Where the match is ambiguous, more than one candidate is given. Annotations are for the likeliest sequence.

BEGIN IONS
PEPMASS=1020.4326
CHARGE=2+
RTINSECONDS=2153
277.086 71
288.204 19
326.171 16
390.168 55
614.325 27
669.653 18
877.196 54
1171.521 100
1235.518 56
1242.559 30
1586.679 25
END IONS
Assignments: b2 277.086, y2 288.204, b3-CH4SO 326.171, b3 390.168, y5-CH4SO 614.325, y10-CH4SO 1171.521, y10 1235.518, y11-CH4SO 1242.559
Peptide candidates:
1. M[+15.9949]EIGSAEAPEESDNM[+15.9949]EIR 0.60
Precursor neutral mass: 2038.851 Da

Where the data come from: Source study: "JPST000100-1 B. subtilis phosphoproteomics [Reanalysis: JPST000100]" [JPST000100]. Organism: Bacillus subtilis. Protease: trypsin. The instrument in this experiment was TripleTOF 5600.